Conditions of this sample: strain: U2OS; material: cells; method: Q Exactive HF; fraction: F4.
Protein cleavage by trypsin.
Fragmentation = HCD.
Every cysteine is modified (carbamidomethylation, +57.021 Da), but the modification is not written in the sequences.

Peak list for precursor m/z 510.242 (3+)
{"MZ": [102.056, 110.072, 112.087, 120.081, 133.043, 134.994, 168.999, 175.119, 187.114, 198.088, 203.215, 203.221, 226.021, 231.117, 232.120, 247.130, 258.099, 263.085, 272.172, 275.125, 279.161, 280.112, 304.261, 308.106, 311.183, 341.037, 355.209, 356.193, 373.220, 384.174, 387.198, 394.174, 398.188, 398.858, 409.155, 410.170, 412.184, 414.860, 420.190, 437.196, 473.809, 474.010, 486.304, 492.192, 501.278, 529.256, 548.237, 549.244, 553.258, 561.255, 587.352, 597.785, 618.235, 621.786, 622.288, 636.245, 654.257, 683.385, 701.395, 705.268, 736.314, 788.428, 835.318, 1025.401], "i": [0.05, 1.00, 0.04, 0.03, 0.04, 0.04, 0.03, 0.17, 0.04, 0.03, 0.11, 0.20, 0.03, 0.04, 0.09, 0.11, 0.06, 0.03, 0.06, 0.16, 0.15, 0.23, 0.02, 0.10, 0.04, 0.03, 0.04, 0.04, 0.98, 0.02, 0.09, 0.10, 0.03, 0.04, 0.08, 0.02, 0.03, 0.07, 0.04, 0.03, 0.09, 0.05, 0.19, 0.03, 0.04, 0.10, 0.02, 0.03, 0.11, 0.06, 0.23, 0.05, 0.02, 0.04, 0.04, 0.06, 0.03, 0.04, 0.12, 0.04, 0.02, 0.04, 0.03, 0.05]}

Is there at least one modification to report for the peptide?
No, there is none to report.

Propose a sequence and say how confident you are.
1) CFTTGSSSNTIPTR, confident, 99%

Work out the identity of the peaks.
- y1, 175.119
- y3, 373.220
- y3++, 187.114
- y4, 486.304
- y5, 587.352
- y6, 701.395
- y7, 788.428
- b2, 308.106
- b3, 409.155
- b6, 654.257
- y3-H2O, 355.209
- y3-NH3, 356.193
- y6-H2O, 683.385
- b4-H2O, 492.192
- b6-H2O, 636.245
- b10-H2O, 1025.401
- a1, 133.043
- a2, 280.112
- immonium R-NH3, 112.087
- immonium F, 120.081